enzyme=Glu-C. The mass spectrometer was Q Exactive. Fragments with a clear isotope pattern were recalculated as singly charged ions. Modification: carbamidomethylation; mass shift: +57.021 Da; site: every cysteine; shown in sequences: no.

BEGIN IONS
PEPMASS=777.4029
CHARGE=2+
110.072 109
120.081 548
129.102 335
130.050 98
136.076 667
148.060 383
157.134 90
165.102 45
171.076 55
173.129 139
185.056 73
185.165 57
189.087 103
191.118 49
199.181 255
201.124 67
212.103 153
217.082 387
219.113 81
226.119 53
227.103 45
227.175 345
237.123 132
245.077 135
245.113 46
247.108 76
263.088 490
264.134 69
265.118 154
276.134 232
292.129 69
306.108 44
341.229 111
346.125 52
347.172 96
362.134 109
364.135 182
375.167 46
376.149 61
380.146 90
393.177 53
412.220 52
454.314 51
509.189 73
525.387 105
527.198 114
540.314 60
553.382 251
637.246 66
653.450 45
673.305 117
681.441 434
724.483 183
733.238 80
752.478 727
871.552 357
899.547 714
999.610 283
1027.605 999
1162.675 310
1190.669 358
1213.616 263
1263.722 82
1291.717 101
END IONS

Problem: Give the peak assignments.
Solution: 148.060 [y1] | 263.088 [y2] | 364.135 [y3] | 527.198 [y4] | 341.229 [b3] | 454.314 [b4] | 553.382 [b5] | 681.441 [b6] | 752.478 [b7] | 899.547 [b8] | 1027.605 [b9] | 1190.669 [b10] | 1291.717 [b11] | 130.050 [y1-H2O] | 245.077 [y2-H2O] | 346.125 [y3-H2O] | 509.189 [y4-H2O] | 637.246 [y5-H2O] | 157.134 [a2] | 525.387 [a5] | 653.450 [a6] | 724.483 [a7] | 871.552 [a8] | 999.610 [a9] | 1162.675 [a10] | 1263.722 [a11] | 189.087 [int. TD-CO] | 191.118 [int. AF-CO] | 217.082 [int. TD] | 219.113 [int. AF] | 237.123 [int. YT-CO] | 247.108 [int. YT-H2O] | 264.134 [int. QY-CO] | 265.118 [int. YT] | 276.134 [int. FQ] | 292.129 [int. QY] | 347.172 [int. QAF] | 362.134 [int. YTD-H2O] | 375.167 [int. QYT-H2O] | 380.146 [int. YTD] | 393.177 [int. QYT] | 120.081 [imm F] | 136.076 [imm Y]

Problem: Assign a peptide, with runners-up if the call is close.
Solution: ALRLVQAFQYTDE
Conf.: 99%

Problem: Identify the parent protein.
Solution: Peroxiredoxin-2 (PRDX2, P32119), residues 155 to 167.